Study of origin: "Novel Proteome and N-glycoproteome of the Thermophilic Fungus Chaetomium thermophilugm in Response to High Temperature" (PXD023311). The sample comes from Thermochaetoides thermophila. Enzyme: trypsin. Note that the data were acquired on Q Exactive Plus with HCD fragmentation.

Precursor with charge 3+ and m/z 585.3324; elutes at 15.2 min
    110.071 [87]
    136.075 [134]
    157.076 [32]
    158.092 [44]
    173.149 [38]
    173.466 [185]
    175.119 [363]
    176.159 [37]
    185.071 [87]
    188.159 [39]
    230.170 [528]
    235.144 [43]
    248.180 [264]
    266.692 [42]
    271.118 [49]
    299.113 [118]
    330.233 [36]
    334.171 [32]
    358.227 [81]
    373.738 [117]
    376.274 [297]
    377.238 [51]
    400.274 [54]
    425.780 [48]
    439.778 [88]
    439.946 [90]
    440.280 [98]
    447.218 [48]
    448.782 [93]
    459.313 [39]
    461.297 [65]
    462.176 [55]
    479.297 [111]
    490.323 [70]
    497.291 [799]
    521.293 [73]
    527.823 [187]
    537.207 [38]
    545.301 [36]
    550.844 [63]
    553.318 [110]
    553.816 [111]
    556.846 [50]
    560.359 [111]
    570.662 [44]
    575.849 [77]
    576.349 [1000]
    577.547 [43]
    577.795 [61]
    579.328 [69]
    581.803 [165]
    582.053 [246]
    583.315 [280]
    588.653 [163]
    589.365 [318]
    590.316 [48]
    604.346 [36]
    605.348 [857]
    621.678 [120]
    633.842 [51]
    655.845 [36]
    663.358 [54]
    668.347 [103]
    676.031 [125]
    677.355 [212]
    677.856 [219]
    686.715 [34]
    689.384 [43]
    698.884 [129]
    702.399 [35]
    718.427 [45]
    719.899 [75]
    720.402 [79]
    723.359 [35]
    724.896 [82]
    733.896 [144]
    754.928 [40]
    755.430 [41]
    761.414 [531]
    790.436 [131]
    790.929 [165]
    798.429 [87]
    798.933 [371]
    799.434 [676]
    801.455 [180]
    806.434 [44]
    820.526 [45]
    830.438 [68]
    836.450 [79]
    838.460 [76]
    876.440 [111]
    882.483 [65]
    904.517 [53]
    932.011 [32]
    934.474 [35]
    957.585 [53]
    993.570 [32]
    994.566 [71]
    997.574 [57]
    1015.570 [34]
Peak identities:
m/z 136.08: Imm-Y
m/z 158.09: y1-NH3
m/z 175.12: y1
m/z 230.17: tag ion
m/z 330.23: a1
m/z 358.23: b1
m/z 439.78: b3++
m/z 440.28: b3++ iso1
m/z 497.29: b4++
m/z 521.29: b2
m/z 579.33: precursor-H2O+++
m/z 583.32: b6++
m/z 589.37: y5
m/z 633.84: b7++
m/z 668.35: b8-H2O++
m/z 677.36: b8++
m/z 677.86: b8++ iso1
m/z 698.88: y10++
m/z 724.90: b9-H2O++
m/z 733.90: b9++
m/z 761.41: y7
m/z 790.44: b10++
m/z 876.44: y8
m/z 993.57: b4
First choice: (+229.16)-QYK(+229.16)N(+0.98)GDTSILR - near certain, 99%
Elemental formula: C71[13C]8H130N18[15N]2O24
Calculated mass: 1752.9776 Da
Precursor mass error: -1.3 ppm
Explained intensity: 35%
Backbone bonds with an ion: 9 of 10
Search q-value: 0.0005
Organism: Chaetomium thermophilum
Stretches of unproven order: G5-D6